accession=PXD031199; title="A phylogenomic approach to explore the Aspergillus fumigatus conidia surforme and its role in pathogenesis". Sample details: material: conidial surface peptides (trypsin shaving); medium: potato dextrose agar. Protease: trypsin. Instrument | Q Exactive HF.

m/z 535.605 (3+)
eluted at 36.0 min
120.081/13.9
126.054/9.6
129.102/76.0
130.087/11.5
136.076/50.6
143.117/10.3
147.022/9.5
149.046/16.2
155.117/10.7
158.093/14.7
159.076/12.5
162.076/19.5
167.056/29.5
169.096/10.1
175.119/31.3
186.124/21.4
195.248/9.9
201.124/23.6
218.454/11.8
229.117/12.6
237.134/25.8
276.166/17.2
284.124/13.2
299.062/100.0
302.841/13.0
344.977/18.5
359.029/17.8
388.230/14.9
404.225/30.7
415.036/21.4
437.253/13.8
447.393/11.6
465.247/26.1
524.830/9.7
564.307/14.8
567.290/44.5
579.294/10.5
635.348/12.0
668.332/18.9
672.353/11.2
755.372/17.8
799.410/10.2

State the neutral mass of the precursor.
First m/z − 1.00728, then × 3: 1603.793 Da.

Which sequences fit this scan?
VEVHVASGASTYQTR (99%)

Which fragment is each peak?
m/z 175.119: y1
m/z 276.166: y2
m/z 404.225: y3
m/z 567.290: y4
m/z 668.332: y5
m/z 755.372: y6
m/z 229.117: b2
m/z 465.247: b4
m/z 564.307: b5
m/z 635.348: b6
m/z 158.093: y1-NH3
m/z 201.124: a2
m/z 437.253: a4
m/z 136.076: immonium Y

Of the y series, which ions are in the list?
y1, y2, y3, y4, y5 and y6.

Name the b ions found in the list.
b2, b4, b5 and b6.

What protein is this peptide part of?
FG-GAP repeat protein (AnigIFM63604_007029, A0A9W6A2P1, Aspergillus niger), residues 243 to 257 (shared; other genes: 3).

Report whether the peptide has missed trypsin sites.
There are none.